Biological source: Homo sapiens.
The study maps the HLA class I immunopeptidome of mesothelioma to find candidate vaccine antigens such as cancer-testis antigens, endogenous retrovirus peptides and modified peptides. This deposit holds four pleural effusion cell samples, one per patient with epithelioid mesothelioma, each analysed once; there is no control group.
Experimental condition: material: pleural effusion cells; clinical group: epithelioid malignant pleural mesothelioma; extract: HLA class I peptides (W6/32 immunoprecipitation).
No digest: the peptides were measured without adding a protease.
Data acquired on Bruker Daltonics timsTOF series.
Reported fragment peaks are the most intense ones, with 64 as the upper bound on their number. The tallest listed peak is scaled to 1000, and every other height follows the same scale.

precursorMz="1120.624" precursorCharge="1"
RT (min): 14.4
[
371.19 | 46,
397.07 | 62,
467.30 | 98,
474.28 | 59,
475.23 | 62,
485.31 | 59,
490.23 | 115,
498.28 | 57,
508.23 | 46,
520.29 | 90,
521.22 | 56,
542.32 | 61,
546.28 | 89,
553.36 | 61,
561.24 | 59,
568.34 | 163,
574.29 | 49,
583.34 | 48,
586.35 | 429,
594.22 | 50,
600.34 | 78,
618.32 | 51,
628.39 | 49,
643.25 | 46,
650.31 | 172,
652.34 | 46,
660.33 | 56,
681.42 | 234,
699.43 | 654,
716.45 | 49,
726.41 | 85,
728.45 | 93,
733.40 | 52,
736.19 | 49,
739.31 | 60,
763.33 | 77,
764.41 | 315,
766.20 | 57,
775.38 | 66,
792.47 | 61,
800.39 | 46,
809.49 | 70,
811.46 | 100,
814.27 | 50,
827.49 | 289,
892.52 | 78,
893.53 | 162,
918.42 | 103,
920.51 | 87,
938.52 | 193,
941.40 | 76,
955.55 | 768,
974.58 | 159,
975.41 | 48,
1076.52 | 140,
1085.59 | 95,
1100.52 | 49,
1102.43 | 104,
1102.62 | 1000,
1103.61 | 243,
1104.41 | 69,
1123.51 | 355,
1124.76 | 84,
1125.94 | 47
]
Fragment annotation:
y6	764.41
y7	892.52
b4	485.31
b5	586.35
b6	699.43
b7	827.49
b8	955.55
y5-H2O	618.32
b4-H2O	467.30
b5-H2O	568.34
b6-H2O	681.42
b7-H2O	809.49
b8-NH3	938.52
p-H2O	1102.62
p-NH3	1103.61
Peptide: EVKKTLQQF
Assignment confidence: 60%
Could also be: LSVKGTLQQF (confidence 35%)